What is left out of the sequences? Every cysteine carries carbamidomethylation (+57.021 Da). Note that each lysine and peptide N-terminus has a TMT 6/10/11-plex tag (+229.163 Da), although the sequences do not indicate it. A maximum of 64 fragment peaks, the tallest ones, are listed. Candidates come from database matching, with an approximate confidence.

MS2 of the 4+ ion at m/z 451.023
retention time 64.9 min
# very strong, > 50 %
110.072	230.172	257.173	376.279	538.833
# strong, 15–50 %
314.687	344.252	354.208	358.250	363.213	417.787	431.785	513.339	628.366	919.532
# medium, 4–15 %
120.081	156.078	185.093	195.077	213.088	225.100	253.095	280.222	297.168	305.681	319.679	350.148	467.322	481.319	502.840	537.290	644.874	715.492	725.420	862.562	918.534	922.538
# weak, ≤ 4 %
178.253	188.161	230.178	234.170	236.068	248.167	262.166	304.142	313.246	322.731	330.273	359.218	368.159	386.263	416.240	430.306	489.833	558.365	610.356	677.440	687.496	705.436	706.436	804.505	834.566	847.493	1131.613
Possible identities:
#1 KGAFVDPDHK	secure, 99%
Modifications: only the fixed ones | Elemental formula: C74[13C]12H136N17[15N]3O21 | Share of listed intensity explained: 73% | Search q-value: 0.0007 | From protein: Ferredoxin (Dhaf_4322, B8FUQ7) | Organism: Desulfitobacterium hafniense | Order not shown by the fragments: K1-G2
Assignments: 376.28 is y1, 513.34 is y2, 257.17 is y2++, 628.37 is y3, 314.69 is y3++, 725.42 is y4, 363.21 is y4++, 322.73 is b2++, 715.49 is b3, 358.25 is b3++, 862.56 is b4, 431.79 is b4++, 481.32 is b5++, 538.83 is b6++, 644.87 is b8++, 610.36 is y3-H2O, 305.68 is y3-H2O++, 354.21 is y4-H2O++, 687.50 is a3, 834.57 is a4, 185.09 is DP-CO internal, 213.09 is DP internal, 225.10 is DH-CO internal, 253.10 is DH internal, 350.15 is PDH internal, 110.07 is Imm-H, 120.08 is Imm-F, 230.17 is whole tag

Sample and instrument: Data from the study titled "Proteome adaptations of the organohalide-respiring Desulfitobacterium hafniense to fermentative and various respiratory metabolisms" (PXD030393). Organism of origin: Desulfitobacterium hafniense DCB-2. Conditions of this sample: strain: DCB-2; material: cells; extract: OFF-Gel peptide fraction; fraction: 10. Protein digestion was performed with trypsin. Data were collected with HCD fragmentation on Orbitrap Fusion Lumos.